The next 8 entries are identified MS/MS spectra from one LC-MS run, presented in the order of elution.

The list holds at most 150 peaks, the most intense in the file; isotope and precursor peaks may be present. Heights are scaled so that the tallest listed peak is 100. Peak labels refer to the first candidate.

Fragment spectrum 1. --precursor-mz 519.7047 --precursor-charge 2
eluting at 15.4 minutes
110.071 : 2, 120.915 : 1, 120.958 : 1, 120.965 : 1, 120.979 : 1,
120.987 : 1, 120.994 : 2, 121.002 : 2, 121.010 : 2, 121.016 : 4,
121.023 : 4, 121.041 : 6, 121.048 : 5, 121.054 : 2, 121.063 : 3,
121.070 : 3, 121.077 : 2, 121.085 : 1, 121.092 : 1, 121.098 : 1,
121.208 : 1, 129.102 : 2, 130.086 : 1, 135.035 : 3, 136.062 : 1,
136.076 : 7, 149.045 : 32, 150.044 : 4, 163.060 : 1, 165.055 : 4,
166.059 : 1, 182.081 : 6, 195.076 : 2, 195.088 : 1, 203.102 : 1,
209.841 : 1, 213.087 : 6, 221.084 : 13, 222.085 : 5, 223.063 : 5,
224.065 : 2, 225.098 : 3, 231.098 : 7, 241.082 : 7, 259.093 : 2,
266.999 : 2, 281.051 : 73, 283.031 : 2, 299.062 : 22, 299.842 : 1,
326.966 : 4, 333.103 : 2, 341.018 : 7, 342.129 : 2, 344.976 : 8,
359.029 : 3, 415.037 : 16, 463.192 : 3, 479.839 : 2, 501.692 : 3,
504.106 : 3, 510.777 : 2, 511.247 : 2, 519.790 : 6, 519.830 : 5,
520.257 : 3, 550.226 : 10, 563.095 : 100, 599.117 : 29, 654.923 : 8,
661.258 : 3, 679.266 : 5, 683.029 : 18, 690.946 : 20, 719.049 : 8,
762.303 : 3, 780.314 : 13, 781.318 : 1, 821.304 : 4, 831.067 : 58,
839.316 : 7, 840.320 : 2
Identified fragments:
182.081: y1 +Y
463.192: y4 +HGS
550.226: y5 +S
679.266: y6 +E
780.314: y7 +T
259.093: b2 +EE
661.258: y6-H2O
762.303: y7-H2O
241.082: b2-H2O
342.129: b3-H2O
839.316: b8-H2O
231.098: a2
110.071: H immonium
136.076: Y immonium
781.318: y7 isotope
840.320: b8-H2O isotope
Likeliest peptide: EETESHGSY
Posterior probability: 90%
Not ruled out: -
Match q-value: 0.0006
Protein's organism: Homo sapiens

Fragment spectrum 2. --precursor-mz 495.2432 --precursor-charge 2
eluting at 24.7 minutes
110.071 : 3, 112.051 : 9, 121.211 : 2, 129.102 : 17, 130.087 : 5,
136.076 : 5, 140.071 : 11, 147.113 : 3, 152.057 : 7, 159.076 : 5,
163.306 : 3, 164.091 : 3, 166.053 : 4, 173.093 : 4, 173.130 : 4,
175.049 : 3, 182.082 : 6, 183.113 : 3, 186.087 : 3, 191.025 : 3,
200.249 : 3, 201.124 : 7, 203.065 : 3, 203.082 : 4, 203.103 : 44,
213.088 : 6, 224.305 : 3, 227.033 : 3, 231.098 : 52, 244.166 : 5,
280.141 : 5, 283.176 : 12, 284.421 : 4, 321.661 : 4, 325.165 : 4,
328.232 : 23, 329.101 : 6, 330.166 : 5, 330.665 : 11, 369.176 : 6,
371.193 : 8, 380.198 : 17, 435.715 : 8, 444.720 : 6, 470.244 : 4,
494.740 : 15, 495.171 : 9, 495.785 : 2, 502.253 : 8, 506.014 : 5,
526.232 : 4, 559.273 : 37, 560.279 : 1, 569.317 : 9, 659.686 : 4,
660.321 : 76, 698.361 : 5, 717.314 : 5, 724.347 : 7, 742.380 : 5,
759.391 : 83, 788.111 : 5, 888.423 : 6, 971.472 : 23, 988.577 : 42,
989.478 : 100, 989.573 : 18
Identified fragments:
147.113: y1 +K
244.166: y2 +P
502.253: y4 +EE
660.321: y6 +SA
330.665: y6^2
759.391: y7 +V
380.198: y7^2
888.423: y8 +E
444.720: y8^2
231.098: b2 +TE
330.166: b3 +V
129.102: y1-H2O
130.087: y1-NH3
321.661: y6-H2O^2
371.193: y7-H2O^2
435.715: y8-H2O^2
213.088: b2-H2O
203.103: a2
989.478: prec
159.076: internal SA
Likeliest peptide: TEVSAEEPK
Posterior probability: 99%
Not ruled out: -
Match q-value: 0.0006
Protein's organism: Homo sapiens

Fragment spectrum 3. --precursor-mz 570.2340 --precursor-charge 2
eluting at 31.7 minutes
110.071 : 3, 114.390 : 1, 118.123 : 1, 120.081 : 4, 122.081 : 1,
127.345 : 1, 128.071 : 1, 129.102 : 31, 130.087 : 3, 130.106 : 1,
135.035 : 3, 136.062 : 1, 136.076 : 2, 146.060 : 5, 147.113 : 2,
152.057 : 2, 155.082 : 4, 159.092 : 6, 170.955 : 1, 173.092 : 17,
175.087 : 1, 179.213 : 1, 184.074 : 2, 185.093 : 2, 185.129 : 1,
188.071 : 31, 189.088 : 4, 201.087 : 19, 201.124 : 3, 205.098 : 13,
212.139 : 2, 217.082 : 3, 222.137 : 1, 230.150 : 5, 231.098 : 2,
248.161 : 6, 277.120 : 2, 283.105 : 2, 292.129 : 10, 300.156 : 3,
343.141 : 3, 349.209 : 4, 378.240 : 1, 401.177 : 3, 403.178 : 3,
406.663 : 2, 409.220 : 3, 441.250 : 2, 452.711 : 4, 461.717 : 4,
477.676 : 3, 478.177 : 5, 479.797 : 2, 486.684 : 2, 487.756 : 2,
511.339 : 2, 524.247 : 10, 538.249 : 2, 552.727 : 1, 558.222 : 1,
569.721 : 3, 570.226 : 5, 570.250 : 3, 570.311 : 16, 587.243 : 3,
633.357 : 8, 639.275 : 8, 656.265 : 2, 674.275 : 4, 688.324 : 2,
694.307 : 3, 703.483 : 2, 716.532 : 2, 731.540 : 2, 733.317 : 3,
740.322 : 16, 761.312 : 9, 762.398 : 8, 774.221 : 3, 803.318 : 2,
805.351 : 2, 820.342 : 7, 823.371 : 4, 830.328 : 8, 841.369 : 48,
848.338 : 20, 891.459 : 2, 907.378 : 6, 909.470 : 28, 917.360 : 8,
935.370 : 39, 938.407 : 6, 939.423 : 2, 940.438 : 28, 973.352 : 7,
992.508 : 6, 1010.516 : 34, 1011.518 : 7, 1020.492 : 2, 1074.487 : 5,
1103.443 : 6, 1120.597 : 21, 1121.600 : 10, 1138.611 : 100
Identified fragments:
205.098: y1 +W
292.129: y2 +S
189.088: b2 +ST
674.275: b6
761.312: b7 +S
848.338: b8 +S
935.370: b9 +S
656.265: b6-H2O
830.328: b8-H2O
917.360: b9-H2O
820.342: a8
907.378: a9
159.092: W immonium
Likeliest peptide: STQDQNSSSW
Posterior probability: 98%
Not ruled out: -
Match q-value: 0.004
Protein's organism: Homo sapiens
Looks chimeric with: KTFEGNLTTK (2+, m/z 569.81): y1 147.113, b2 230.150, y2 248.161, y3 349.209, y6 633.357, y7 762.398, b8 891.459, y8 909.470, b9 992.508, y9 1010.516

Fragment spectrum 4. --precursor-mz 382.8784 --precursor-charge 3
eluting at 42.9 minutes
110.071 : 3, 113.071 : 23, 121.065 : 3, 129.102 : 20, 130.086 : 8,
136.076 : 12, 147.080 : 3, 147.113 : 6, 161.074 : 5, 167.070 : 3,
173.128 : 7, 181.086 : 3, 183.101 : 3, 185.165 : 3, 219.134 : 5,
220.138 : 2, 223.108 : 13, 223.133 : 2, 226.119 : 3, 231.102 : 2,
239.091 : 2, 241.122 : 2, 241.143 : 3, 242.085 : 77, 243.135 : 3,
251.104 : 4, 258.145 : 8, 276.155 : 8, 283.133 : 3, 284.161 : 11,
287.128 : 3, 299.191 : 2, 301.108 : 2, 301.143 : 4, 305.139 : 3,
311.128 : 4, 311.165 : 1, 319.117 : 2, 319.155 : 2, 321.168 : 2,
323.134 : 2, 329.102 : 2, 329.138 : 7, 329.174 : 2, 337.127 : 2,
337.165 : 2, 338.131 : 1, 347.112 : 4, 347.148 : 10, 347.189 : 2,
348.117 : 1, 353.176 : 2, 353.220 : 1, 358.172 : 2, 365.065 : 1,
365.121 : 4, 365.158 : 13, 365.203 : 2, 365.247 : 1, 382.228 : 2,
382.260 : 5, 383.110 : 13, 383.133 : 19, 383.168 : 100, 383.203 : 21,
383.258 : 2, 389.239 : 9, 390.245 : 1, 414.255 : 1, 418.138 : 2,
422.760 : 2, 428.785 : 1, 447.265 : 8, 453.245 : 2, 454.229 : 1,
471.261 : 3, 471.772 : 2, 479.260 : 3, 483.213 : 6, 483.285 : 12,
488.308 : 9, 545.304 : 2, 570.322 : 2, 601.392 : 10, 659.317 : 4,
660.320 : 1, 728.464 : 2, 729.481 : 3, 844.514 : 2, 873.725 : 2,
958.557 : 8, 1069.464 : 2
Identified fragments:
147.113: y1 +K
276.155: y2 +E
389.239: y3 +I
488.308: y4 +V
601.392: y5 +I
729.481: y6 +K
365.247: y6^2
844.514: y7 +D
422.760: y7^2
958.557: y8 +N
545.304: y9^2 +M
418.138: b4
659.317: b6 +KI
129.102: y1-H2O
130.086: y1-NH3
258.145: y2-H2O
161.074: a2
358.172: internal NDK
390.245: y3 isotope
660.320: b6 isotope
Likeliest peptide: GMNDKIVIEK
Posterior probability: 99%
Not ruled out: -
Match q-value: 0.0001
Protein's organism: Homo sapiens

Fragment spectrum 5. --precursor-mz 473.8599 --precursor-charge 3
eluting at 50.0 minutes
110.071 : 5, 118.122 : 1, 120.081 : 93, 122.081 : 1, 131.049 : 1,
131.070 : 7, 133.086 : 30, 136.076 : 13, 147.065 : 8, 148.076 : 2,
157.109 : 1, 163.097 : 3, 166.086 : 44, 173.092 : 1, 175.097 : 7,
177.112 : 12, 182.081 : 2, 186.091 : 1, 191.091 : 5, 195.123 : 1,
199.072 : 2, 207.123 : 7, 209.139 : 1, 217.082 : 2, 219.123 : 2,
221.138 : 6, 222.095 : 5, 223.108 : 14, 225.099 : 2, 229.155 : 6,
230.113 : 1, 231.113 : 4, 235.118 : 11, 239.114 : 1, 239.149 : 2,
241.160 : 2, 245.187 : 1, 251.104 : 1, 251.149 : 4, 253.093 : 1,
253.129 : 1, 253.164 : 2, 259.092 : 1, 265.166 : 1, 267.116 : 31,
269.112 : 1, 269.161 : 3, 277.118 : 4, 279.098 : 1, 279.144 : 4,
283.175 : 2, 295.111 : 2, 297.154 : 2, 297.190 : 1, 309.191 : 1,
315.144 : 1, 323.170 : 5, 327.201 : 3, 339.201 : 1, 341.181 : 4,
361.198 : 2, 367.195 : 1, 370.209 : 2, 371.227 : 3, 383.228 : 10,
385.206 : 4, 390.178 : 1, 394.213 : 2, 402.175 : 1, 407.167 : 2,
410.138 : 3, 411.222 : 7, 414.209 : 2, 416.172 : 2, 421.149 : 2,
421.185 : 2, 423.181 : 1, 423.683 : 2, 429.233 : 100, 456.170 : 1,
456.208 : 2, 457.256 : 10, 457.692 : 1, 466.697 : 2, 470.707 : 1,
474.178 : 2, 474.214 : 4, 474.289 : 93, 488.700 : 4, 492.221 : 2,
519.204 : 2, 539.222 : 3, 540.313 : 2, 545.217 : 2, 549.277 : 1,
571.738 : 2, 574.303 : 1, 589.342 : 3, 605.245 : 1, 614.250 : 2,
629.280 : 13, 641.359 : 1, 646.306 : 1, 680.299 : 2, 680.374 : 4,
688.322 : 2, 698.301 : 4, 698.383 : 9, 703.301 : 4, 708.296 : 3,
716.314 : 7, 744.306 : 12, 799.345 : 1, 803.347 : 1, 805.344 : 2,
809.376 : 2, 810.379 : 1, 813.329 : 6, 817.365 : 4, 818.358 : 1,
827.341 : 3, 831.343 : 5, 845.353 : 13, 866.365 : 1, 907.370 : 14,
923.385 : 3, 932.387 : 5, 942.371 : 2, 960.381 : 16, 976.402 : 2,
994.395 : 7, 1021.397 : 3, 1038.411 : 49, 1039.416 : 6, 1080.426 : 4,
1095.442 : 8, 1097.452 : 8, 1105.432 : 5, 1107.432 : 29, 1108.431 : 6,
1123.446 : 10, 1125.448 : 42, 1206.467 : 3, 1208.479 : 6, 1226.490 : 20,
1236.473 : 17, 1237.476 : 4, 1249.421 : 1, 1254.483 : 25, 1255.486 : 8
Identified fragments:
166.086: y1 +F
295.111: b2 +MY
410.138: b3 +D
703.301: b5 +HR
866.365: b6 +Y
923.385: b7 +G
1038.411: b8 +D
1125.448: b9 +S
1254.483: b10 +E
148.076: y1-H2O
277.118: y2-H2O
1107.432: b9-H2O
1236.473: b10-H2O
267.116: a2
1097.452: a9
1226.490: a10
199.072: internal SE-H2O
217.082: internal SE
225.099: internal DH-CO
251.104: internal YD-CO
253.093: internal DH
279.098: internal YD
492.221: internal RYGD
110.071: H immonium
120.081: F immonium
136.076: Y immonium
1039.416: b8 isotope
1108.431: b9-H2O isotope
1237.476: b10-H2O isotope
1255.486: b10 isotope
Likeliest peptide: MYDHRYGDSEF
Posterior probability: 99%
Not ruled out: -
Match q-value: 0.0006
Protein's organism: Homo sapiens

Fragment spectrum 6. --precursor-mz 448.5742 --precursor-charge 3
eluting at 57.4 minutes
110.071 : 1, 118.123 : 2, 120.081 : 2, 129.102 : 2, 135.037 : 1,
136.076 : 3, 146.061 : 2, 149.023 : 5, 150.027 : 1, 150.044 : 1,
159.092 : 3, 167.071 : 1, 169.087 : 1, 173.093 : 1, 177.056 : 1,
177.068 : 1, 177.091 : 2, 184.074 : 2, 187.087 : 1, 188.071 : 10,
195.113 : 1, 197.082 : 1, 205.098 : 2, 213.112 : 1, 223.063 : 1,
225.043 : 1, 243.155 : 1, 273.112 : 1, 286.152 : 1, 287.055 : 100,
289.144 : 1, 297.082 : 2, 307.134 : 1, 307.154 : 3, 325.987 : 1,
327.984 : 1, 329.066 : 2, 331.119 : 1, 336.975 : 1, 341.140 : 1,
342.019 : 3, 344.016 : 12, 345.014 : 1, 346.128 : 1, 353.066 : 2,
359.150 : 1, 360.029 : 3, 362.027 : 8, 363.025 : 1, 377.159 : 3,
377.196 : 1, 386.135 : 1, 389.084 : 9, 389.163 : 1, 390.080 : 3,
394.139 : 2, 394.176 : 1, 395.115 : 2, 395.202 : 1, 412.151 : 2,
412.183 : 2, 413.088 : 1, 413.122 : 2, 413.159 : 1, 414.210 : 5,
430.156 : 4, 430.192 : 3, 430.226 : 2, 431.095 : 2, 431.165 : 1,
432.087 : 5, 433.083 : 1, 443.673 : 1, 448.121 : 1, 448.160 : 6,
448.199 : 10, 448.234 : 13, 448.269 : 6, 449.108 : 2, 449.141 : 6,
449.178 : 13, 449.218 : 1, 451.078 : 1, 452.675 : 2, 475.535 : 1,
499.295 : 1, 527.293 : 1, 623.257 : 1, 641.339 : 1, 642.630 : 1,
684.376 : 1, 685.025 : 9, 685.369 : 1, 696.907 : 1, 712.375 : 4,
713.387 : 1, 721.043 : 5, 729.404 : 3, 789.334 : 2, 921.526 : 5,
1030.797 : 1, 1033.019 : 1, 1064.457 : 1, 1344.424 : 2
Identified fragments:
205.098: y1 +W
286.152: b2 +RE
414.210: b3 +Q
527.293: b4 +I
641.339: b5 +N
712.375: b6 +A
187.087: y1-H2O
685.369: y6-H2O
921.526: b8-H2O
684.376: a6
159.092: W immonium
Likeliest peptide: REQINAKVAEW
Posterior probability: 90%
Not ruled out: -
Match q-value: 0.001
Protein's organism: Homo sapiens

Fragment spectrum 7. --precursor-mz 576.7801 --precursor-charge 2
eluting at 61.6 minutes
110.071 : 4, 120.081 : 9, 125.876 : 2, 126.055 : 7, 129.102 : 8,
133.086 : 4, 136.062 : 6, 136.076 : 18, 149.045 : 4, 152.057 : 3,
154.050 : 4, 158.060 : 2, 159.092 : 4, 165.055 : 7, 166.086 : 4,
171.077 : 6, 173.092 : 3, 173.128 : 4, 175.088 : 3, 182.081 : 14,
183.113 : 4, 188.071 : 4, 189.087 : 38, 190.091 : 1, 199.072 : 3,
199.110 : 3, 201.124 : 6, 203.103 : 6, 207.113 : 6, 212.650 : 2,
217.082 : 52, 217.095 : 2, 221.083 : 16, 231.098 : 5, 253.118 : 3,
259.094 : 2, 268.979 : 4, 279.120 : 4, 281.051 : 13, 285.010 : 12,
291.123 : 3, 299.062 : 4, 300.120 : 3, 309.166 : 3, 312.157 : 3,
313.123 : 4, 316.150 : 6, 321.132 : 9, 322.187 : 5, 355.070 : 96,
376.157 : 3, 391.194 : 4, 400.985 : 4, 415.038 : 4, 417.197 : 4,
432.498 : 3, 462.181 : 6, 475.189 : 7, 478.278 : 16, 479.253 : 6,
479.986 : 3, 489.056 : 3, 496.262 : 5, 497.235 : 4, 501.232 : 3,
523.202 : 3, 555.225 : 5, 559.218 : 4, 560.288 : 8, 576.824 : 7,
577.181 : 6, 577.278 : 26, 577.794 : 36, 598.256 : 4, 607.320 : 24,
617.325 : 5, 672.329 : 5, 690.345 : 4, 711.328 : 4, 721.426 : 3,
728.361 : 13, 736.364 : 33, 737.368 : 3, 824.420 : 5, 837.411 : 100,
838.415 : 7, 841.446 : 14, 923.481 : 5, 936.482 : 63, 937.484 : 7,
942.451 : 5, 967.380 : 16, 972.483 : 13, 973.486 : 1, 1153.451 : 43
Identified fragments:
166.086: y1 +F
322.187: y2 +R
478.278: y4 +GV
607.320: y5 +E
736.364: y6 +E
837.411: y7 +T
936.482: y8 +V
217.082: b2 +SE
316.150: b3 +V
417.197: b4 +T
199.072: b2-H2O
189.087: a2
173.128: internal VT-CO
183.113: internal VT-H2O
201.124: internal VT
203.103: internal TE-CO
231.098: internal TE
259.094: internal EE
120.081: F immonium
190.091: a2 isotope
737.368: y6 isotope
838.415: y7 isotope
937.484: y8 isotope
Likeliest peptide: SEVTEEGVRF
Posterior probability: 99%
Not ruled out: -
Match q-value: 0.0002
Protein's organism: Homo sapiens

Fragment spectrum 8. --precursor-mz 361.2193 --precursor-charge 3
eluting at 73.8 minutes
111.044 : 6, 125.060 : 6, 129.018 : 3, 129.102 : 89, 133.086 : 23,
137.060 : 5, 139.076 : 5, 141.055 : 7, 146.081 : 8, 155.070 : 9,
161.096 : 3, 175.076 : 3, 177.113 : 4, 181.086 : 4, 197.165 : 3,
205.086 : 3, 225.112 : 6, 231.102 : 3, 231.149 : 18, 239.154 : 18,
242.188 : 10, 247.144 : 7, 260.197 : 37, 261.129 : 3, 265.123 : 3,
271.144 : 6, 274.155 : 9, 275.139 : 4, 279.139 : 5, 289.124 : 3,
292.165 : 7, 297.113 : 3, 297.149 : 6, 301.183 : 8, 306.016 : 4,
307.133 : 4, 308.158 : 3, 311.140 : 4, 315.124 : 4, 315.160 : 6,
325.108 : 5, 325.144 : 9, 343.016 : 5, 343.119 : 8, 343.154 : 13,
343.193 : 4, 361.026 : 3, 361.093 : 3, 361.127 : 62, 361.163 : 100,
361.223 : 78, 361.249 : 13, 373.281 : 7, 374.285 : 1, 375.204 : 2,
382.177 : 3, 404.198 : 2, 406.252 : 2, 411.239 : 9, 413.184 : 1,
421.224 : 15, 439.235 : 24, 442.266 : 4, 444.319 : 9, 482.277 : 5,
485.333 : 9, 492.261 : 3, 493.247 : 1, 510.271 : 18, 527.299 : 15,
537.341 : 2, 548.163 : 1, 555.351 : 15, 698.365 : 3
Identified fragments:
260.197: y2 +KL
373.281: y3 +L
444.319: y4 +A
292.165: b2 +KY
439.235: b3 +F
510.271: b4 +A
242.188: y2-H2O
555.351: y5-NH3
274.155: b2-H2O
275.139: b2-NH3
421.224: b3-H2O
492.261: b4-H2O
493.247: b4-NH3
411.239: a3
482.277: a4
382.177: internal YFA
374.285: y3 isotope
Likeliest peptide: KYFAQALKL
Posterior probability: 99%
Not ruled out: -
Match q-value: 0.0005
Protein's organism: Homo sapiens

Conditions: The analysed material came from Homo sapiens. Experimental condition: material: primary tumor tissue (sigmoid colon); clinical group: colon adenocarcinoma; extract: HLA class I peptides (W6/32 immunoprecipitation). The peptides were analyzed without enzymatic digestion. These spectra were measured on Orbitrap Ascend.